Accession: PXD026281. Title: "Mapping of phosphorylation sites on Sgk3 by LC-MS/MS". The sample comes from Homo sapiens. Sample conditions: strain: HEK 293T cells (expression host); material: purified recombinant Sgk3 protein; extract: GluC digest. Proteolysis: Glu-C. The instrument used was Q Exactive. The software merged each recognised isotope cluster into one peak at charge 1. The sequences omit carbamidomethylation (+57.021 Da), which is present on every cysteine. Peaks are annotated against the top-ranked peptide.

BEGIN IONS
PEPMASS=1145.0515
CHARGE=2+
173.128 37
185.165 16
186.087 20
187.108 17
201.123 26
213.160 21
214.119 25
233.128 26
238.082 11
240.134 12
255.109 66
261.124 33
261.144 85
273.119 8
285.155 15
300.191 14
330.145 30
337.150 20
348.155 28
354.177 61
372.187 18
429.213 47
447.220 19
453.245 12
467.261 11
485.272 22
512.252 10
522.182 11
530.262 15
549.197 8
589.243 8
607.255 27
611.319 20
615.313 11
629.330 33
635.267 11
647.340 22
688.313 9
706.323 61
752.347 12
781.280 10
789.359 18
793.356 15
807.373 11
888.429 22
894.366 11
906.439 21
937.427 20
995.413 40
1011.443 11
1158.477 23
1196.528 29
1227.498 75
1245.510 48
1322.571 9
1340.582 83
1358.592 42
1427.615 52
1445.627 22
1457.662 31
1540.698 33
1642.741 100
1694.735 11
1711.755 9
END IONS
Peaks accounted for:
y2: 261.144
b12-18: 1340.582
internal NAS-18: 255.109
internal PYSVCV: 706.323
b13-18: 1427.615
b12: 1358.592
a2: 173.128
b6-18: 629.330
b14-18: 1540.698
internal PYS-18: 330.145
internal PYS: 348.155
internal PYSVC: 607.255
b2: 201.123
b6: 647.340
b8-18: 888.429
b13: 1445.627
b8: 906.439
internal VPYS: 447.220
b7-18: 789.359
internal VNAS: 372.187
b5-18: 530.262
internal VNA: 285.155
internal SIV: 300.191
b7: 807.373
internal NAS: 273.119
Shortlist:
#1 TVPYSVCVSSDYSIVNASVLE - 90%
Modified residues: only the fixed ones; Mass error: +0.1 ppm; Matched intensity: 48%; Bond coverage: 7 of 20; Protein match: Serine/threonine-protein kinase Sgk3 (SGK3, Q96BR1); Location: 457-477; Precursor neutral mass: 2288.088 Da